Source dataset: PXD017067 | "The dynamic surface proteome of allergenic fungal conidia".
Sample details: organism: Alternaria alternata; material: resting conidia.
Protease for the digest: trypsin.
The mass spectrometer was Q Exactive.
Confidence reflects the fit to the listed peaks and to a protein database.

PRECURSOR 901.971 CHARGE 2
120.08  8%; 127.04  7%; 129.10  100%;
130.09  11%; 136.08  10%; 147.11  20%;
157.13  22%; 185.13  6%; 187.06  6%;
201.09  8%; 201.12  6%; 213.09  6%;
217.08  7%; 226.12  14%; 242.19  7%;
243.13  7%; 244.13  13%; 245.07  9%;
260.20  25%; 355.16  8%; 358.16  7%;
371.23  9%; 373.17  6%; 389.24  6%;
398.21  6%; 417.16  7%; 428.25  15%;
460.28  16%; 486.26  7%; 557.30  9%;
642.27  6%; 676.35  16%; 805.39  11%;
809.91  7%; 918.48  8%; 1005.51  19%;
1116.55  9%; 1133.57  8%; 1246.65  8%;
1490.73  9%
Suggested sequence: AIKDELQSLESEAEIK
Match confidence: 99%
Close rivals: -
Modifications: none
Formula: C77H131N19O30
Explained intensity: 84%
Bond coverage: 13 of 15
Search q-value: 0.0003
Observed mass: 1801.927 Da
Order taken from the database: A1-I2, S11-E12
Annotation: 129.10 = y1-H2O; 130.09 = y1-NH3; 147.11 = y1; 157.13 = a2; 185.13 = b2; 201.09 = int EA; 201.12 = int SL; 217.08 = int ES; 242.19 = y2-H2O; 243.13 = int EL; 244.13 = int KD; 245.07 = int DE; 260.20 = y2; 355.16 = int KDE-H2O; 358.16 = int DEL; 371.23 = y3-H2O; 373.17 = int KDE; 389.24 = y3; 428.25 = b4; 460.28 = y4; 557.30 = b5; 676.35 = y6; 805.39 = y7; 809.91 = y14^2+; 918.48 = y8; 1005.51 = y9; 1116.55 = y10-NH3; 1133.57 = y10; 1246.65 = y11; 1490.73 = y13